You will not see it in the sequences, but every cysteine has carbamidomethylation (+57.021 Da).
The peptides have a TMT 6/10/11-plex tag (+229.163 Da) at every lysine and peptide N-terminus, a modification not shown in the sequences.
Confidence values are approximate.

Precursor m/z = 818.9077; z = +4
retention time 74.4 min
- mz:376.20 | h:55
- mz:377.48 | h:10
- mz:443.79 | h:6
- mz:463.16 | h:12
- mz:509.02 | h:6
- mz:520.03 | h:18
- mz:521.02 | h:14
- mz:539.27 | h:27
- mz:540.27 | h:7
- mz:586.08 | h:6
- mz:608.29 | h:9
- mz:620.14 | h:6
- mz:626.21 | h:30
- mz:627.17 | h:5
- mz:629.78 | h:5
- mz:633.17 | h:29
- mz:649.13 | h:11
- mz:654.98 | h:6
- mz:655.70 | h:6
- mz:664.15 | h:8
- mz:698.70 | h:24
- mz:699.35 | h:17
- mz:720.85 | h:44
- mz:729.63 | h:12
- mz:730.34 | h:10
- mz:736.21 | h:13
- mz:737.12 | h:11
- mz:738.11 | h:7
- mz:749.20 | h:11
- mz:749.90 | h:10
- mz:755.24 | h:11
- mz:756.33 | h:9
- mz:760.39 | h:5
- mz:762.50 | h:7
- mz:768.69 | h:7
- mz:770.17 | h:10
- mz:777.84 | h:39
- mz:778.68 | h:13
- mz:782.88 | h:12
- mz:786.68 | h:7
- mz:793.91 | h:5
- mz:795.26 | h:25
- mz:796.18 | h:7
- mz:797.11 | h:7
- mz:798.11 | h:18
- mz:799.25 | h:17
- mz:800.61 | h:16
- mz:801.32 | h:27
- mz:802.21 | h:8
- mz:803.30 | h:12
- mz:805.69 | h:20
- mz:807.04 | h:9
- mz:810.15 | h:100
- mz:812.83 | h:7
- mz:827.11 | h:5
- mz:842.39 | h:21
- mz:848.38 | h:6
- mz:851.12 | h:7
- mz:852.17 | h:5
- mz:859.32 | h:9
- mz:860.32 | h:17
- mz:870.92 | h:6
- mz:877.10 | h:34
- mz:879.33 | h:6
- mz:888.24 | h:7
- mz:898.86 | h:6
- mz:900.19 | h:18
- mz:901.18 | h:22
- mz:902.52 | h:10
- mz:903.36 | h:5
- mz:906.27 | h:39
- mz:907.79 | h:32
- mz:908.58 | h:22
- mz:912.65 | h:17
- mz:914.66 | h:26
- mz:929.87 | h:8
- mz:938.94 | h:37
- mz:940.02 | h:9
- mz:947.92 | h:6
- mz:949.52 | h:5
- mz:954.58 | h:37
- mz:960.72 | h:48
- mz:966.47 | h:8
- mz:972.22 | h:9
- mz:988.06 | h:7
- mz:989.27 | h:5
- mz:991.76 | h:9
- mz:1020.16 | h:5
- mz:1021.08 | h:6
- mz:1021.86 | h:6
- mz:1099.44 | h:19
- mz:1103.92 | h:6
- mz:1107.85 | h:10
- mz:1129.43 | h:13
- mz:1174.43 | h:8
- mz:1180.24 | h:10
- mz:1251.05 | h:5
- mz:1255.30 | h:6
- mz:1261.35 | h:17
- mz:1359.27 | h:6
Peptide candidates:
- QEVIAGSPCSSLMEGTPQISSEESYK [secure]
Modified residues: only the fixed ones
Calculated monoisotopic mass: 3271.5994 Da
Precursor error: +0.7 ppm
Explained intensity: 24%
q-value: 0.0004
From protein: Ankyrin-2 (Ank2, Q8C8R3)
Residues: 2170-2195
Fragment assignments:
m/z 376.20: y1
m/z 539.27: y2
m/z 626.21: y3
m/z 755.24: y4
m/z 777.84: y12(2+)
m/z 842.39: y13(2+)
m/z 907.79: y14(2+)
m/z 1180.24: y19(2+)
m/z 699.35: b4
m/z 795.26: b13(2+)
m/z 860.32: b14(2+)
m/z 938.94: b16(2+)
m/z 1107.85: b19(2+)
m/z 608.29: y3-18
m/z 540.27: y2 isotope
m/z 627.17: y3 isotope

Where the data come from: Source organism: Mus musculus. Digestion protease: trypsin. Fragmentation was carried out by CID. MS2 resolution: low (0.5 m/z tolerance).